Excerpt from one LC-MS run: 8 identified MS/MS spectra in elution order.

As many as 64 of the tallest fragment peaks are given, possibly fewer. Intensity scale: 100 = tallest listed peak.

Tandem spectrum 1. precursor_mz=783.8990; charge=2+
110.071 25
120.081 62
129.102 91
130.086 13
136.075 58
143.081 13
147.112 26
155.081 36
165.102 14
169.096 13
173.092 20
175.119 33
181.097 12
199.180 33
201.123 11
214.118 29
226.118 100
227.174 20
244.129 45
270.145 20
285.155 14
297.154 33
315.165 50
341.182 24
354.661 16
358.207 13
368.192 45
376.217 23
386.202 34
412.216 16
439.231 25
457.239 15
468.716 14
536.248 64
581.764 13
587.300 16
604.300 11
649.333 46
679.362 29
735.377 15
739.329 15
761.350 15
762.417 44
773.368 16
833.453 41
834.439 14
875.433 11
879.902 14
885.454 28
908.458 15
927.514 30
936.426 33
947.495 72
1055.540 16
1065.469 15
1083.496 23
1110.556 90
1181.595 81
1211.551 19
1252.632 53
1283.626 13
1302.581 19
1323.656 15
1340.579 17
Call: ATAAAAYNALIC[Carbamidomethyl]GTAK
ID confidence: secure, 99%
Intensity explained: 62%; Residues the ladder does not order: A1-T2, G13-A15
Ions assigned:
110.071 25 ?
120.081 62 ?
129.102 91 y1-H2O
130.086 13 y1-NH3
136.075 58 Y immonium
143.081 13 internal AA
147.112 26 y1
155.081 36 b2-H2O
165.102 14 ?
169.096 13 ?
173.092 20 b2
175.119 33 ?
181.097 12 ?
199.180 33 ?
201.123 11 y2-NH3
214.118 29 internal AAA
226.118 100 b3-H2O
227.174 20 ?
244.129 45 b3
270.145 20 ?
285.155 14 internal AAAA
297.154 33 b4-H2O
315.165 50 b4
341.182 24 ?
354.661 16 ?
358.207 13 y4-H2O
368.192 45 b5-H2O
376.217 23 y4
386.202 34 b5
412.216 16 ?
439.231 25 b6-H2O
457.239 15 b6
468.716 14 ?
536.248 64 y5
581.764 13 ?
587.300 16 ?
604.300 11 ?
649.333 46 y6
679.362 29 ?
735.377 15 ?
739.329 15 ?
761.350 15 ?
762.417 44 y7
773.368 16 ?
833.453 41 y8
834.439 14 ?
875.433 11 ?
879.902 14 ?
885.454 28 ?
908.458 15 ?
927.514 30 ?
936.426 33 ?
947.495 72 y9
1055.540 16 ?
1065.469 15 ?
1083.496 23 ?
1110.556 90 y10
1181.595 81 y11
1211.551 19 ?
1252.632 53 y12
1283.626 13 ?
1302.581 19 ?
1323.656 15 ?
1340.579 17 ?
Probable co-eluting peptide: LLEGAFYADQHFR [z=2] - 175.119 y1, 227.174 b2, 587.300 y4, 773.368 y6, 936.426 y7, 1083.496 y8, 1211.551 y10

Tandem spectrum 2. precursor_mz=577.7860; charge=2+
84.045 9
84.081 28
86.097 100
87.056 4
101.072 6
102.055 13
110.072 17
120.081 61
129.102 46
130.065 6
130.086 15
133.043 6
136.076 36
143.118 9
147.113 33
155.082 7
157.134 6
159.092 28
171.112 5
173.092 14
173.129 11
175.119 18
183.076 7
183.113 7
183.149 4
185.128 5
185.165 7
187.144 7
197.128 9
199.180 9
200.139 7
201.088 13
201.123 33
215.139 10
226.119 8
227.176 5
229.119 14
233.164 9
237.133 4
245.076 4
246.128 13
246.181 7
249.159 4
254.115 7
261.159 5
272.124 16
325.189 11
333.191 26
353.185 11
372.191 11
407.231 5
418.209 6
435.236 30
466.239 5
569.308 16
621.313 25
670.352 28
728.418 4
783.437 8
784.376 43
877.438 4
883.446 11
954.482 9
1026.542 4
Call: EAAVYWPYR
ID confidence: secure, 99%
Intensity explained: 31%; Residues the ladder does not order: E1-A2, P7-Y8
Ions assigned:
84.045 9 E-H2O immonium
84.081 28 ?
86.097 100 ?
87.056 4 ?
101.072 6 ?
102.055 13 a1
110.072 17 ?
120.081 61 ?
129.102 46 ?
130.065 6 ?
130.086 15 ?
133.043 6 ?
136.076 36 Y immonium
143.118 9 ?
147.113 33 ?
155.082 7 ?
157.134 6 ?
159.092 28 W immonium
171.112 5 ?
173.092 14 a2
173.129 11 ?
175.119 18 y1
183.076 7 b2-H2O
183.113 7 ?
183.149 4 ?
185.128 5 ?
185.165 7 ?
187.144 7 ?
197.128 9 ?
199.180 9 ?
200.139 7 ?
201.088 13 b2
201.123 33 ?
215.139 10 ?
226.119 8 ?
227.176 5 ?
229.119 14 ?
233.164 9 ?
237.133 4 ?
245.076 4 ?
246.128 13 ?
246.181 7 ?
249.159 4 ?
254.115 7 b3-H2O
261.159 5 ?
272.124 16 b3
325.189 11 ?
333.191 26 ?
353.185 11 b4-H2O
372.191 11 ?
407.231 5 ?
418.209 6 y3-NH3
435.236 30 y3
466.239 5 ?
569.308 16 ?
621.313 25 y4
670.352 28 ?
728.418 4 ?
783.437 8 ?
784.376 43 y5
877.438 4 ?
883.446 11 y6
954.482 9 y7
1026.542 4 ?

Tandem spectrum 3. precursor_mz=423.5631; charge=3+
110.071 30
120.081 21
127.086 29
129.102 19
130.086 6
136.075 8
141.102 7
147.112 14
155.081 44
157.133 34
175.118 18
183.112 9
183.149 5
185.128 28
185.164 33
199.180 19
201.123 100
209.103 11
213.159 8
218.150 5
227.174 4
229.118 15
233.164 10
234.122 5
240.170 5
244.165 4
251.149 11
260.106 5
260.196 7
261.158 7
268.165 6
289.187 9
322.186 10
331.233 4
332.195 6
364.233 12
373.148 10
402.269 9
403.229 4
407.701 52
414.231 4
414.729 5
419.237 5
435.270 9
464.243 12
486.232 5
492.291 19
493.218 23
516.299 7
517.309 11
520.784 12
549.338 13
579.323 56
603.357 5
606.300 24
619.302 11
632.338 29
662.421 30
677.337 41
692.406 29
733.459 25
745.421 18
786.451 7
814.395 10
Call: DLLLHALGC[Carbamidomethyl]TR
ID confidence: secure, 99%
Intensity explained: 36%; Residues the ladder does not order: D1-L2, G8-T10
Ions assigned:
110.071 30 H immonium
120.081 21 ?
127.086 29 ?
129.102 19 ?
130.086 6 ?
136.075 8 ?
141.102 7 ?
147.112 14 ?
155.081 44 ?
157.133 34 ?
175.118 18 y1
183.112 9 ?
183.149 5 ?
185.128 28 ?
185.164 33 ?
199.180 19 ?
201.123 100 a2
209.103 11 ?
213.159 8 ?
218.150 5 ?
227.174 4 ?
229.118 15 b2
233.164 10 ?
234.122 5 ?
240.170 5 ?
244.165 4 ?
251.149 11 ?
260.106 5 ?
260.196 7 ?
261.158 7 ?
268.165 6 ?
289.187 9 ?
322.186 10 internal LHA
331.233 4 ?
332.195 6 b6++
364.233 12 internal LLH
373.148 10 ?
402.269 9 ?
403.229 4 ?
407.701 52 y7++
414.231 4 ?
414.729 5 ?
419.237 5 ?
435.270 9 internal LLHA
464.243 12 y8++
486.232 5 ?
492.291 19 ?
493.218 23 y4
516.299 7 ?
517.309 11 ?
520.784 12 y9++
549.338 13 ?
579.323 56 ?
603.357 5 ?
606.300 24 y5
619.302 11 ?
632.338 29 ?
662.421 30 ?
677.337 41 y6
692.406 29 ?
733.459 25 ?
745.421 18 ?
786.451 7 ?
814.395 10 y7
Probable co-eluting peptide: IALFIAAK [z=2] - 147.112 y1, 185.128 b2, 218.150 y2, 289.187 y3, 402.269 y4, 549.338 y5, 662.421 y6, 733.459 y7

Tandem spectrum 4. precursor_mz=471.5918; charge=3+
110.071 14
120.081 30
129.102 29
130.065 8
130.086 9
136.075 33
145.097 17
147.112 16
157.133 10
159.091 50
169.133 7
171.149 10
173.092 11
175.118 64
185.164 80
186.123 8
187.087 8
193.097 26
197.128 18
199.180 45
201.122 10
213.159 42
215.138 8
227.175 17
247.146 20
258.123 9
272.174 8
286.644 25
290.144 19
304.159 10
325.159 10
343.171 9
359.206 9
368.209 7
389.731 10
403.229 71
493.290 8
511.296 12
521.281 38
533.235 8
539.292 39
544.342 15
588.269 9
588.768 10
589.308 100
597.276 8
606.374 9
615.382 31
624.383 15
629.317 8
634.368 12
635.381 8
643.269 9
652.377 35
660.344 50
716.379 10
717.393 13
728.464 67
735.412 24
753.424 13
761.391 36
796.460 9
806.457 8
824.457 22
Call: EGRPVLTAWLDR
ID confidence: secure, 99%
Intensity explained: 61%; Residues the ladder does not order: E1-R3, P4-V5
Ions assigned:
110.071 14 ?
120.081 30 ?
129.102 29 ?
130.065 8 ?
130.086 9 ?
136.075 33 ?
145.097 17 internal TA-CO
147.112 16 ?
157.133 10 ?
159.091 50 W immonium
169.133 7 internal PV-CO
171.149 10 ?
173.092 11 internal TA
175.118 64 y1
185.164 80 internal VL-CO
186.123 8 ?
187.087 8 ?
193.097 26 ?
197.128 18 internal PV
199.180 45 ?
201.122 10 ?
213.159 42 internal VL
215.138 8 internal LT
227.175 17 ?
247.146 20 ?
258.123 9 internal AW
272.174 8 ?
286.644 25 y4-NH3++
290.144 19 y2
304.159 10 ?
325.159 10 b3-H2O
343.171 9 b3
359.206 9 ?
368.209 7 b7-H2O++
389.731 10 ?
403.229 71 y3
493.290 8 ?
511.296 12 a5
521.281 38 b5-H2O
533.235 8 ?
539.292 39 b5
544.342 15 ?
588.269 9 ?
588.768 10 ?
589.308 100 y4
597.276 8 ?
606.374 9 ?
615.382 31 ?
624.383 15 a6
629.317 8 ?
634.368 12 b6-H2O
635.381 8 ?
643.269 9 ?
652.377 35 b6
660.344 50 y5
716.379 10 ?
717.393 13 ?
728.464 67 ?
735.412 24 b7-H2O
753.424 13 b7
761.391 36 y6
796.460 9 a8
806.457 8 b8-H2O
824.457 22 b8

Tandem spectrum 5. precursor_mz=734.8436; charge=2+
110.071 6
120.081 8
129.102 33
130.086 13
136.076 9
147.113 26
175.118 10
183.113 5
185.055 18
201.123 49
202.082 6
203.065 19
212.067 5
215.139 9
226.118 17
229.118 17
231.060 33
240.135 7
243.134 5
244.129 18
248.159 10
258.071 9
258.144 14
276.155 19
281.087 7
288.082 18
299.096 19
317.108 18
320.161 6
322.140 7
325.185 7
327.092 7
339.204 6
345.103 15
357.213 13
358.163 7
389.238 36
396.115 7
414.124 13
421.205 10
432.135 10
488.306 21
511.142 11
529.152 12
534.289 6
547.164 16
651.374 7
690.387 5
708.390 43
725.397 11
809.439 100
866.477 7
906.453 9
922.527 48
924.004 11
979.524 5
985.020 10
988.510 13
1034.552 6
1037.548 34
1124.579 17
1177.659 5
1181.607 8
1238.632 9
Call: DDGGSDITGYVLEK
ID confidence: secure, 99%
Intensity explained: 72%; Residues the ladder does not order: none
Ions assigned:
110.071 6 ?
120.081 8 ?
129.102 33 y1-H2O
130.086 13 y1-NH3
136.076 9 Y immonium
147.113 26 y1
175.118 10 ?
183.113 5 ?
185.055 18 ?
201.123 49 internal DI-CO
202.082 6 internal GGS
203.065 19 a2
212.067 5 ?
215.139 9 internal IT
226.118 17 ?
229.118 17 internal DI
231.060 33 b2
240.135 7 ?
243.134 5 internal LE
244.129 18 ?
248.159 10 ?
258.071 9 ?
258.144 14 y2-H2O
276.155 19 y2
281.087 7 ?
288.082 18 b3
299.096 19 ?
317.108 18 a4
320.161 6 internal GYV
322.140 7 internal TGY
325.185 7 ?
327.092 7 b4-H2O
339.204 6 ?
345.103 15 b4
357.213 13 ?
358.163 7 ?
389.238 36 y3
396.115 7 ?
414.124 13 b5-H2O
421.205 10 internal TGYV
432.135 10 b5
488.306 21 y4
511.142 11 ?
529.152 12 b6-H2O
534.289 6 ?
547.164 16 b6
651.374 7 y5
690.387 5 y6-H2O
708.390 43 y6
725.397 11 ?
809.439 100 y7
866.477 7 ?
906.453 9 ?
922.527 48 y8
924.004 11 ?
979.524 5 ?
985.020 10 ?
988.510 13 ?
1034.552 6 ?
1037.548 34 y9
1124.579 17 y10
1177.659 5 ?
1181.607 8 y11
1238.632 9 y12

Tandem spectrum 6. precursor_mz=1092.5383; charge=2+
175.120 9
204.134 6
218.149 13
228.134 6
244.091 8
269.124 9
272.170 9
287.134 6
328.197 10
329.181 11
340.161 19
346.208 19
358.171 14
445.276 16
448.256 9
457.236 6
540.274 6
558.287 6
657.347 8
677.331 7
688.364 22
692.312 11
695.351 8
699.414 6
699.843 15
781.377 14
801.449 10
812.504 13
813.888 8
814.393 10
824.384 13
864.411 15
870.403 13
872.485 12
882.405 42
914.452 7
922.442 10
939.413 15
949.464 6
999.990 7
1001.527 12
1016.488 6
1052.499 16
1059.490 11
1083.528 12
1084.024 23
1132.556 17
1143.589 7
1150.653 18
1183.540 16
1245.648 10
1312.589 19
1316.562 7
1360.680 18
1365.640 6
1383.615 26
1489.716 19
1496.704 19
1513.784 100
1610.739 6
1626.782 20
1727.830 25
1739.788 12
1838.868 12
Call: NATAVTHEDLMEAINEVQAK
ID confidence: secure, 99%
Intensity explained: 66%; Residues the ladder does not order: N1-A2, A19-K20
Ions assigned:
175.120 9 ?
204.134 6 ?
218.149 13 y2
228.134 6 internal IN
244.091 8 internal NE
269.124 9 b3-H2O
272.170 9 ?
287.134 6 b3
328.197 10 y3-H2O
329.181 11 y3-NH3
340.161 19 b4-H2O
346.208 19 y3
358.171 14 b4
445.276 16 y4
448.256 9 ?
457.236 6 b5
540.274 6 b6-H2O
558.287 6 b6
657.347 8 ?
677.331 7 b7-H2O
688.364 22 y6
692.312 11 b13++
695.351 8 b7
699.414 6 ?
699.843 15 ?
781.377 14 ?
801.449 10 y7
812.504 13 ?
813.888 8 y14++
814.393 10 y14++ M+1
824.384 13 b8
864.411 15 y15++
870.403 13 b16++
872.485 12 y8
882.405 42 ?
914.452 7 ?
922.442 10 ?
939.413 15 b9
949.464 6 y17++
999.990 7 y18++
1001.527 12 y9
1016.488 6 ?
1052.499 16 b10
1059.490 11 ?
1083.528 12 p-H2O++
1084.024 23 p-NH3++
1132.556 17 y10
1143.589 7 ?
1150.653 18 ?
1183.540 16 b11
1245.648 10 y11
1312.589 19 b12
1316.562 7 ?
1360.680 18 y12
1365.640 6 ?
1383.615 26 b13
1489.716 19 y13
1496.704 19 b14
1513.784 100 ?
1610.739 6 b15
1626.782 20 y14
1727.830 25 y15
1739.788 12 b16
1838.868 12 b17

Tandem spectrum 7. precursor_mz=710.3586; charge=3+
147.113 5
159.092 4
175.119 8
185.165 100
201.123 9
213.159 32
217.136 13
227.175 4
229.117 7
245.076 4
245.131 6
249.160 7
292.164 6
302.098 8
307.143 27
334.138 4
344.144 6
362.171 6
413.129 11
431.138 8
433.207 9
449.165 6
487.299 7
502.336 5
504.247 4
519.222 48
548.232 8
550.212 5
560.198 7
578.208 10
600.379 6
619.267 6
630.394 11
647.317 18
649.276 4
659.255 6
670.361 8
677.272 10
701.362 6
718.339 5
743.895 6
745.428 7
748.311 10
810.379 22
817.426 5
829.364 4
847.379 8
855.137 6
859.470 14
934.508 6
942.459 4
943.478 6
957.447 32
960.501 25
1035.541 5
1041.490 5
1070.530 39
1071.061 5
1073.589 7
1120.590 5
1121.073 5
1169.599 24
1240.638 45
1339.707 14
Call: IVEDADFVAVLFYKPDC[Carbamidomethyl]K
ID confidence: secure, 99%
Intensity explained: 65%; Residues the ladder does not order: I1-V2, E3-D6, P15-D16
Ions assigned:
147.113 5 y1
159.092 4 ?
175.119 8 ?
185.165 100 a2
201.123 9 internal VE-CO
213.159 32 b2
217.136 13 ?
227.175 4 ?
229.117 7 internal VE
245.076 4 internal ED
245.131 6 ?
249.160 7 ?
292.164 6 internal YK
302.098 8 internal DAD
307.143 27 y2
334.138 4 internal ADF
344.144 6 internal VED
362.171 6 internal DFV
413.129 11 ?
431.138 8 internal EDAD
433.207 9 internal ADFV
449.165 6 internal DADF
487.299 7 ?
502.336 5 ?
504.247 4 internal YKPD
519.222 48 y4
548.232 8 ?
550.212 5 ?
560.198 7 ?
578.208 10 ?
600.379 6 ?
619.267 6 ?
630.394 11 ?
647.317 18 y5
649.276 4 ?
659.255 6 ?
670.361 8 y11++
677.272 10 ?
701.362 6 ?
718.339 5 ?
743.895 6 y12++
745.428 7 ?
748.311 10 ?
810.379 22 y6
817.426 5 ?
829.364 4 ?
847.379 8 ?
855.137 6 ?
859.470 14 ?
934.508 6 ?
942.459 4 b9-H2O
943.478 6 ?
957.447 32 y7
960.501 25 ?
1035.541 5 ?
1041.490 5 ?
1070.530 39 y8
1071.061 5 ?
1073.589 7 ?
1120.590 5 ?
1121.073 5 ?
1169.599 24 y9
1240.638 45 y10
1339.707 14 y11

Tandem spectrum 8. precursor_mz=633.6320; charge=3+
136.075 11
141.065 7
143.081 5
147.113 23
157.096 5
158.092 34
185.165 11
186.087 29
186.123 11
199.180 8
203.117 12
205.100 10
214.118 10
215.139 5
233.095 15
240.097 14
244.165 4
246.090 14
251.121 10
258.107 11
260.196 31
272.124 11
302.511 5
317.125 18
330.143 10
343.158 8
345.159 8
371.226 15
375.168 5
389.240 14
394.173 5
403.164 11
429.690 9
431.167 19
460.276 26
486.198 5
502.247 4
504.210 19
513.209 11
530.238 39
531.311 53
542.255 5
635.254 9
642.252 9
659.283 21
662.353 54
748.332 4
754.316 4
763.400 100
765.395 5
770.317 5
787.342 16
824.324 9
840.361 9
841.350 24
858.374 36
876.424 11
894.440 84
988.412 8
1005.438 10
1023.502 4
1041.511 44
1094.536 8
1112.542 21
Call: NAMNVEQAFMTMAAEIK
ID confidence: secure, 99%
Intensity explained: 85%; Residues the ladder does not order: N1-A2
Ions assigned:
136.075 11 ?
141.065 7 ?
143.081 5 internal AA
147.113 23 y1
157.096 5 ?
158.092 34 a2
185.165 11 ?
186.087 29 b2
186.123 11 internal NV-CO
199.180 8 ?
203.117 12 ?
205.100 10 internal MT-CO
214.118 10 internal NV
215.139 5 ?
233.095 15 internal MT
240.097 14 internal EQ-H2O
244.165 4 ?
246.090 14 internal MN
251.121 10 ?
258.107 11 internal EQ
260.196 31 y2
272.124 11 internal AAE
302.511 5 ?
317.125 18 b3
330.143 10 ?
343.158 8 internal NVE
345.159 8 internal MNV
371.226 15 y3-H2O
375.168 5 internal TMAA
389.240 14 y3
394.173 5 ?
403.164 11 internal MAAE
429.690 9 ?
431.167 19 b4
460.276 26 y4
486.198 5 ?
502.247 4 a5
504.210 19 ?
513.209 11 b5-NH3
530.238 39 b5
531.311 53 y5
542.255 5 ?
635.254 9 ?
642.252 9 b6-NH3
659.283 21 b6
662.353 54 y6
748.332 4 ?
754.316 4 ?
763.400 100 y7
765.395 5 ?
770.317 5 b7-NH3
787.342 16 b7
824.324 9 ?
840.361 9 b8-H2O
841.350 24 b8-NH3
858.374 36 b8
876.424 11 y8-H2O
894.440 84 y8
988.412 8 b9-NH3
1005.438 10 b9
1023.502 4 y9-H2O
1041.511 44 y9
1094.536 8 y10-H2O
1112.542 21 y10

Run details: Species: Nasonia vitripennis. Digestion was done with trypsin. Measurements were performed with Q Exactive HF as the instrument.